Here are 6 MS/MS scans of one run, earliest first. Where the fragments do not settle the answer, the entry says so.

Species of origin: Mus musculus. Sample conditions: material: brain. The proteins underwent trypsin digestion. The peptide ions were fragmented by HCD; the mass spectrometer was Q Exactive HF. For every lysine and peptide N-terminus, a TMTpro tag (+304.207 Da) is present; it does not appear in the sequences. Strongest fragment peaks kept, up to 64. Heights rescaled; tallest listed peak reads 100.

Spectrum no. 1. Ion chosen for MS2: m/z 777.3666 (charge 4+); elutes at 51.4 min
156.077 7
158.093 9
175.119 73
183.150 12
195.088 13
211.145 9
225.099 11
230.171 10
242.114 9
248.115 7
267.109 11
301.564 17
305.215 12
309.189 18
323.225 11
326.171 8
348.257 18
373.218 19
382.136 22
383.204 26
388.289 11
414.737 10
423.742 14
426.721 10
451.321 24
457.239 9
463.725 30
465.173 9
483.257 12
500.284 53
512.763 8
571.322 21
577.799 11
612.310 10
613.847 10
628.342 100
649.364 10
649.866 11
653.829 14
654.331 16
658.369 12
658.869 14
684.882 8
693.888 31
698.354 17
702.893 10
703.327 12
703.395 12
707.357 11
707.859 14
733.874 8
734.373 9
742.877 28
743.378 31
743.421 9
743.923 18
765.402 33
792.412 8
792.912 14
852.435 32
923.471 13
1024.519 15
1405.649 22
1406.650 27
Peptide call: SRS[+79.9663]QTPLSTAAVSS[+79.9663]QDTASHGAPLDR isolated at M+2
Conf.: doubtful
Close rivals: S[+79.9663]RSQTPLSTAAVSS[+79.9663]QDTASHGAPLDR isolated at M+2 (doubtful); SRS[+79.9663]QTPLSTAAVS[+79.9663]SQDTASHGAPLDR isolated at M+2 (doubtful); S[+79.9663]RSQTPLSTAAVS[+79.9663]SQDTASHGAPLDR isolated at M+2 (doubtful)
Protein match: Regulating synaptic membrane exocytosis protein 1 (Rims1, Q99NE5); Protein's organism: Mus musculus
Ion assignments under the best match:
156.077 7 ?
158.093 9 y1-NH3
175.119 73 y1
183.150 12 internal PL-CO
195.088 13 internal HG
211.145 9 internal PL
225.099 11 internal SH
230.171 10 ?
242.114 9 ?
248.115 7 ?
267.109 11 ?
301.564 17 ?
305.215 12 intact tag
309.189 18 b3-H3PO4++
323.225 11 ?
326.171 8 internal PLD
348.257 18 ?
373.218 19 b4-H3PO4++
382.136 22 ?
383.204 26 y7++
388.289 11 ?
414.737 10 ?
423.742 14 b5-H3PO4++
426.721 10 y8++
451.321 24 ?
457.239 9 ?
463.725 30 b5-H2O++
465.173 9 ?
483.257 12 y4-NH3
500.284 53 y4
512.763 8 y10++
571.322 21 y5
577.799 11 b7++
612.310 10 b8-H2O++
613.847 10 ?
628.342 100 y6
649.364 10 ?
649.866 11 ?
653.829 14 ?
654.331 16 ?
658.369 12 b10-H3PO4++
658.869 14 b10-H3PO4++ isotope
684.882 8 ?
693.888 31 b11-H3PO4++
698.354 17 b10-H2O++
702.893 10 ?
703.327 12 ?
703.395 12 ?
707.357 11 b10++
707.859 14 b10++ isotope
733.874 8 b11-H2O++
734.373 9 b11-H2O++ isotope
742.877 28 b11++
743.378 31 b11++ isotope
743.421 9 b12-H3PO4++
743.923 18 b12-H3PO4++ isotope
765.402 33 y7
792.412 8 b12++
792.912 14 b12++ isotope
852.435 32 y8
923.471 13 y9
1024.519 15 y10
1405.649 22 ?
1406.650 27 ?

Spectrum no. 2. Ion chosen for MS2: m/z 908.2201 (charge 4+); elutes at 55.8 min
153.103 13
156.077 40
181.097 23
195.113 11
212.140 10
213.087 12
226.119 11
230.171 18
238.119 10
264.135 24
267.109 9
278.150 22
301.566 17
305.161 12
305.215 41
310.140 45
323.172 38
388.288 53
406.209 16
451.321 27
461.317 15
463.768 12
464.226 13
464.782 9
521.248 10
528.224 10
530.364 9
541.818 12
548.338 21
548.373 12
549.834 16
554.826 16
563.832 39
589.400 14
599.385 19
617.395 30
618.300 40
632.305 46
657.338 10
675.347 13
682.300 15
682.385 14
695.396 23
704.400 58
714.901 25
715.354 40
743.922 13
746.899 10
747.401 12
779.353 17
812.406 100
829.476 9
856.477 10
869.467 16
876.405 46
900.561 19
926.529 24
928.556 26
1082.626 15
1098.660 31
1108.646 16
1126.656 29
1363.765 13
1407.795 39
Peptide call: RPTTPAPTPTT[+79.9663]PPQPPDPSKPPPGPM[+15.9949]QH isolated at M+1
Conf.: leaning
Close rivals: RPTTPAPTPT[+79.9663]TPPQPPDPSKPPPGPM[+15.9949]QH isolated at M+1 (doubtful)
Protein match: E3 ubiquitin-protein ligase PPP1R11 (Ppp1r11, A5A4Y9); Protein's organism: Mus musculus
Ion assignments under the best match:
153.103 13 ?
156.077 40 y1
181.097 23 ?
195.113 11 ?
212.140 10 ?
213.087 12 ?
226.119 11 ?
230.171 18 ?
238.119 10 ?
264.135 24 ?
267.109 9 y2-NH3
278.150 22 ?
301.566 17 ?
305.161 12 ?
305.215 41 intact tag
310.140 45 internal PPD
323.172 38 internal PPQ
388.288 53 ?
406.209 16 ?
451.321 27 ?
461.317 15 b1
463.768 12 ?
464.226 13 y4-CH4SO
464.782 9 b6++
521.248 10 y5-CH4SO
528.224 10 y4
530.364 9 ?
541.818 12 ?
548.338 21 ?
548.373 12 ?
549.834 16 ?
554.826 16 b8-H2O++
563.832 39 b8++
589.400 14 ?
599.385 19 internal PSK-H2O
617.395 30 internal PSK
618.300 40 y6-CH4SO
632.305 46 internal PPQPPD
657.338 10 ?
675.347 13 ?
682.300 15 y6
682.385 14 ?
695.396 23 ?
704.400 58 b11-H3PO4++
714.901 25 y11-CH4SO++
715.354 40 y7-CH4SO
743.922 13 ?
746.899 10 y11++
747.401 12 y11++ isotope
779.353 17 y7
812.406 100 y8-CH4SO
829.476 9 internal PDPSK
856.477 10 ?
869.467 16 ?
876.405 46 y8
900.561 19 a6
926.529 24 internal PPDPSK
928.556 26 b6
1082.626 15 ?
1098.660 31 a8
1108.646 16 b8-H2O
1126.656 29 b8
1363.765 13 ?
1407.795 39 b11-H3PO4

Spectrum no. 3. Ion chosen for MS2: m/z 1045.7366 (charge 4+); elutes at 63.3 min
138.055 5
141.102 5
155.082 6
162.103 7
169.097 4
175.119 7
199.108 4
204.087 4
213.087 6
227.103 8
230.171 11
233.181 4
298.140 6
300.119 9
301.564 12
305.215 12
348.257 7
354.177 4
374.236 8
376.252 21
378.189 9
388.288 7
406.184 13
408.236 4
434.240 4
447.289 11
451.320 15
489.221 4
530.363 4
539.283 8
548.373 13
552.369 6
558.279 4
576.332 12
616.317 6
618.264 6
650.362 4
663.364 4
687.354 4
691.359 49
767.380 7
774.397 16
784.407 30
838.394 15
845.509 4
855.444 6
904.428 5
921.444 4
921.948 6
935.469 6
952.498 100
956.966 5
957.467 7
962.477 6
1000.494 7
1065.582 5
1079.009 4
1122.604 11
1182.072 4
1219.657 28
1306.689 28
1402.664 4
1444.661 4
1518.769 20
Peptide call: AAEDM[+15.9949]PEAEQDLERAPT[+79.9663]PGGGHPDSPGLPAPAGQQQR isolated at M+2
Conf.: fairly confident
Share of listed intensity explained: 73%; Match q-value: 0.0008; Protein match: Amyloid-beta A4 precursor protein-binding family A member 1 (Apba1, B2RUJ5); Protein's organism: Mus musculus
Ion assignments:
138.055 5 ?
141.102 5 internal AP-CO
155.082 6 internal PG
162.103 7 ?
169.097 4 internal AP
175.119 7 y1
199.108 4 internal PE-CO
204.087 4 ?
213.087 6 internal PD
227.103 8 internal PE
230.171 11 ?
233.181 4 ?
298.140 6 internal PEA
300.119 9 internal PDS
301.564 12 ?
305.215 12 intact tag
348.257 7 a1
354.177 4 internal PAGQ
374.236 8 ?
376.252 21 b1
378.189 9 ?
388.288 7 ?
406.184 13 internal PGGGH
408.236 4 ?
434.240 4 ?
447.289 11 b2
451.320 15 ?
489.221 4 ?
530.363 4 ?
539.283 8 ?
548.373 13 ?
552.369 6 ?
558.279 4 ?
576.332 12 b3
616.317 6 y5
618.264 6 ?
650.362 4 ?
663.364 4 a4
687.354 4 y6
691.359 49 b4
767.380 7 y7-NH3
774.397 16 b5-CH4SO
784.407 30 y7
838.394 15 b5
845.509 4 ?
855.444 6 y8
904.428 5 ?
921.444 4 ?
921.948 6 ?
935.469 6 y9-NH3
952.498 100 y9
956.966 5 ?
957.467 7 ?
962.477 6 y20++
1000.494 7 b7-CH4SO
1065.582 5 y10
1079.009 4 b17-H3PO4++
1122.604 11 y11
1182.072 4 ?
1219.657 28 y12
1306.689 28 y13
1402.664 4 ?
1444.661 4 ?
1518.769 20 y15

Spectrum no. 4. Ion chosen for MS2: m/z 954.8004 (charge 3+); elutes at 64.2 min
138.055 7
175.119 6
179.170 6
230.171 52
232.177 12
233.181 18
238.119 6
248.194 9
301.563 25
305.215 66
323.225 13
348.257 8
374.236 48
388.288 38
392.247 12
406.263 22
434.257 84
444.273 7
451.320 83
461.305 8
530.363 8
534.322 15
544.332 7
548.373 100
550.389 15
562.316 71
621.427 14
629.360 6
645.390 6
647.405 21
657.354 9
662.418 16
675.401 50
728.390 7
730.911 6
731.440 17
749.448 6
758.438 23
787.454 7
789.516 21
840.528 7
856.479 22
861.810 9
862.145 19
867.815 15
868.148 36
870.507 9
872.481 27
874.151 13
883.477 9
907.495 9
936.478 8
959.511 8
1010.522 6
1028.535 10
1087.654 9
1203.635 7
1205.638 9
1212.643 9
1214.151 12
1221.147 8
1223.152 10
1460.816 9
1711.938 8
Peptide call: EQLM[+15.9949]NS[+79.9663]SLGSGTASLRS[+79.9663]NPK isolated at M+1
Conf.: doubtful
Close rivals: EQLM[+15.9949]NSS[+79.9663]LGSGTASLRS[+79.9663]NPK isolated at M+1 (doubtful); EQLM[+15.9949]NS[+79.9663]SLGSGTAS[+79.9663]LRSNPK isolated at M+1 (doubtful); EQLM[+15.9949]NSS[+79.9663]LGSGTAS[+79.9663]LRSNPK isolated at M+1 (doubtful)
Protein match: Disks large homolog 4 (Dlg4, Q62108); Protein's organism: Mus musculus
Ion assignments under the best match:
138.055 7 ?
175.119 6 ?
179.170 6 ?
230.171 52 ?
232.177 12 ?
233.181 18 ?
238.119 6 ?
248.194 9 ?
301.563 25 ?
305.215 66 intact tag
323.225 13 ?
348.257 8 ?
374.236 48 ?
388.288 38 ?
392.247 12 ?
406.263 22 a1
434.257 84 b1
444.273 7 y5-H3PO4++
451.320 83 y1
461.305 8 ?
530.363 8 y2-H2O
534.322 15 a2
544.332 7 y7-H3PO4++
548.373 100 y2
550.389 15 ?
562.316 71 b2
621.427 14 ?
629.360 6 ?
645.390 6 y3-NH3
647.405 21 a3
657.354 9 ?
662.418 16 y3
675.401 50 b3
728.390 7 ?
730.911 6 y12-H3PO4++
731.440 17 y4-H3PO4
749.448 6 ?
758.438 23 b4-CH4SO
787.454 7 y13-H3PO4++
789.516 21 ?
840.528 7 ?
856.479 22 ?
861.810 9 ?
862.145 19 ?
867.815 15 ?
868.148 36 ?
870.507 9 ?
872.481 27 b5-CH4SO
874.151 13 ?
883.477 9 ?
907.495 9 ?
936.478 8 b5
959.511 8 ?
1010.522 6 ?
1028.535 10 ?
1087.654 9 y7-H3PO4
1203.635 7 ?
1205.638 9 ?
1212.643 9 ?
1214.151 12 ?
1221.147 8 ?
1223.152 10 ?
1460.816 9 y12-H3PO4
1711.938 8 ?

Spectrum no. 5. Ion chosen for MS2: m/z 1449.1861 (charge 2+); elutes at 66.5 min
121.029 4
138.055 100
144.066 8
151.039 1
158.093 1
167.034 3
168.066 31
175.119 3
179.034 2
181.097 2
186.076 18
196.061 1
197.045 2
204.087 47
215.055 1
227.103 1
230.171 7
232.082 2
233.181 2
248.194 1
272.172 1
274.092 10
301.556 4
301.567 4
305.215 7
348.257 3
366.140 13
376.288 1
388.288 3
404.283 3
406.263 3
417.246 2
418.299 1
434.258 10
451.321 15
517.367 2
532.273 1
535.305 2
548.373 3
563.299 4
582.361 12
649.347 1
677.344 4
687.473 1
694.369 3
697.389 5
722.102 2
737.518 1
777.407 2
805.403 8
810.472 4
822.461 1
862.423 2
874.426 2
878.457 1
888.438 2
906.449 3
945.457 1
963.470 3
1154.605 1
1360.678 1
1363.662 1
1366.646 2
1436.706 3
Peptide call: EENQTGPTTTPS[+79.9663]DTQDLDMK isolated at M+1
Conf.: tentative
Close rivals: EENQTGPTTT[+79.9663]PSDTQDLDMK isolated at M+1 (doubtful); EENQTGPTT[+79.9663]TPSDTQDLDMK isolated at M+1 (doubtful); EENQTGPT[+79.9663]TTPSDTQDLDMK isolated at M+1 (doubtful)
Protein match: Paralemmin-1 (Palm, Q9Z0P4); Protein's organism: Mus musculus
Ion assignments under the best match:
121.029 4 ?
138.055 100 ?
144.066 8 ?
151.039 1 ?
158.093 1 ?
167.034 3 ?
168.066 31 ?
175.119 3 ?
179.034 2 ?
181.097 2 ?
186.076 18 ?
196.061 1 ?
197.045 2 ?
204.087 47 ?
215.055 1 ?
227.103 1 ?
230.171 7 ?
232.082 2 ?
233.181 2 ?
248.194 1 ?
272.172 1 ?
274.092 10 ?
301.556 4 ?
301.567 4 ?
305.215 7 intact tag
348.257 3 ?
366.140 13 ?
376.288 1 ?
388.288 3 ?
404.283 3 ?
406.263 3 a1
417.246 2 ?
418.299 1 ?
434.258 10 b1
451.321 15 y1
517.367 2 ?
532.273 1 ?
535.305 2 a2
548.373 3 ?
563.299 4 b2
582.361 12 y2
649.347 1 a3
677.344 4 b3
687.473 1 ?
694.369 3 ?
697.389 5 y3
722.102 2 ?
737.518 1 ?
777.407 2 a4
805.403 8 b4
810.472 4 y4
822.461 1 ?
862.423 2 ?
874.426 2 ?
878.457 1 a5
888.438 2 b5-H2O
906.449 3 b5
945.457 1 b6-H2O
963.470 3 b6
1154.605 1 y7
1360.678 1 ?
1363.662 1 b10
1366.646 2 ?
1436.706 3 ?

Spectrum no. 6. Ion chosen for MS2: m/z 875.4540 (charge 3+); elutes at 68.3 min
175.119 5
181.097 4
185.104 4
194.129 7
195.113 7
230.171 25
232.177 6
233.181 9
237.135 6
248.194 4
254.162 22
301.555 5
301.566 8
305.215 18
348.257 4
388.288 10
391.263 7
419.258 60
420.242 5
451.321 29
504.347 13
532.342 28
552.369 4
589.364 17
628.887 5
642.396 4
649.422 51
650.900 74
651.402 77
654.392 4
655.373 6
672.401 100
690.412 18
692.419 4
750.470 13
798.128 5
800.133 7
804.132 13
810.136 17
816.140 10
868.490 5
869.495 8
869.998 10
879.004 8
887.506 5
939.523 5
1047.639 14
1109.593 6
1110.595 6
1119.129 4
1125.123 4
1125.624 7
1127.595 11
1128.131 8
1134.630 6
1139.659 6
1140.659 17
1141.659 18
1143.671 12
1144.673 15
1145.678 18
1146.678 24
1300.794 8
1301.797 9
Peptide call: NLGTPT[+79.9663]SST[+79.9663]PRPSITPTK isolated at M+1
Conf.: doubtful
Close rivals: NLGTPTS[+79.9663]ST[+79.9663]PRPSITPTK isolated at M+1 (doubtful); NLGTPTSS[+79.9663]T[+79.9663]PRPSITPTK isolated at M+1 (doubtful); NLGT[+79.9663]PTSST[+79.9663]PRPSITPTK isolated at M+1 (doubtful)
Ion assignments under the best match:
175.119 5 ?
181.097 4 ?
185.104 4 ?
194.129 7 ?
195.113 7 ?
230.171 25 ?
232.177 6 ?
233.181 9 ?
237.135 6 ?
248.194 4 ?
254.162 22 internal PR
301.555 5 ?
301.566 8 ?
305.215 18 intact tag
348.257 4 ?
388.288 10 ?
391.263 7 a1
419.258 60 b1
420.242 5 ?
451.321 29 y1
504.347 13 a2
532.342 28 b2
552.369 4 y2
589.364 17 b3
628.887 5 ?
642.396 4 ?
649.422 51 y3
650.900 74 y9++
651.402 77 y9++ isotope
654.392 4 ?
655.373 6 ?
672.401 100 b4-H2O
690.412 18 b4
692.419 4 y10-H3PO4++
750.470 13 y4
798.128 5 ?
800.133 7 ?
804.132 13 ?
810.136 17 ?
816.140 10 ?
868.490 5 ?
869.495 8 ?
869.998 10 ?
879.004 8 ?
887.506 5 ?
939.523 5 ?
1047.639 14 y7
1109.593 6 ?
1110.595 6 ?
1119.129 4 ?
1125.123 4 ?
1125.624 7 ?
1127.595 11 ?
1128.131 8 ?
1134.630 6 ?
1139.659 6 ?
1140.659 17 ?
1141.659 18 ?
1143.671 12 ?
1144.673 15 ?
1145.678 18 ?
1146.678 24 ?
1300.794 8 y9
1301.797 9 y9 isotope